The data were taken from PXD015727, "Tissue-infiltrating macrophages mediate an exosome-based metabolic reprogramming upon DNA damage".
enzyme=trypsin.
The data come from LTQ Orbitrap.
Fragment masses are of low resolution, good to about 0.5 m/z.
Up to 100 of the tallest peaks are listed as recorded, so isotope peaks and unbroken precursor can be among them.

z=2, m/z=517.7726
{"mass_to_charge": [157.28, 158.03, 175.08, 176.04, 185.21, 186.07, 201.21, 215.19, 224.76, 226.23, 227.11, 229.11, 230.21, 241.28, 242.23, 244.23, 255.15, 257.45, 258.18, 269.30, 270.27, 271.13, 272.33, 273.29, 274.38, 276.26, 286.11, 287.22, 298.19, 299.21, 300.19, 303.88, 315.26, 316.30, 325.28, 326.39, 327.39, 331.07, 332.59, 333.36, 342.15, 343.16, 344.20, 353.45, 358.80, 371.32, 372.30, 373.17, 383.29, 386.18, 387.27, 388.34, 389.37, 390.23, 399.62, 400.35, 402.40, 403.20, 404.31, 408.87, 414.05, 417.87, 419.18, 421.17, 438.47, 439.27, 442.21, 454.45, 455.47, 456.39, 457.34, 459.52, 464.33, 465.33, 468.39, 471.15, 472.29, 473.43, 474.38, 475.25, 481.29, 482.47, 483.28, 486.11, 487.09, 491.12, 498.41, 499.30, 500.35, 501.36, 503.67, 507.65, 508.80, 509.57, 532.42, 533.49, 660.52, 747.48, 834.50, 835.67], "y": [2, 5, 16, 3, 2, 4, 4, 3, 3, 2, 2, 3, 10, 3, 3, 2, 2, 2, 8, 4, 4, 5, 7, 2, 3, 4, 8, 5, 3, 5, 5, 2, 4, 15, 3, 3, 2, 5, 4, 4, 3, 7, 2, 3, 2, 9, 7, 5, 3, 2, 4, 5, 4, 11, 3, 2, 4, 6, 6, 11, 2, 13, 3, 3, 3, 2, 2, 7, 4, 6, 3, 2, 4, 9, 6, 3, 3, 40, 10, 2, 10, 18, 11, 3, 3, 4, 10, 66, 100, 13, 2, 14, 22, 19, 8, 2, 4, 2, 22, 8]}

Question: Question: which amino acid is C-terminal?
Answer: Arginine [R].

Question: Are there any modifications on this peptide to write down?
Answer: No, none.

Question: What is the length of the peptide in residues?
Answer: 9 residues long.

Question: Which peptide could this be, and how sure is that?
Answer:
* VTSSQQQTR - 0.99

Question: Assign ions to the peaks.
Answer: 175.08 = y(1)+, 201.21 = b(2)+, 270.27 = b(3)-H2O+, 276.26 = y(2)+, 404.31 = y(3)+, 408.87 = y(7)-H2O++, 417.87 = y(7)++, 508.80 = p-H2O++, 532.42 = y(4)+, 533.49 = y(4)+ M+1, 747.48 = y(6)+, 834.50 = y(7)+, 835.67 = y(7)+ M+1

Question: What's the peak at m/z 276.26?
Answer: Assignment for m/z 276.26: y(2)+, i.e. the last 2 residues (TR), charge 1+.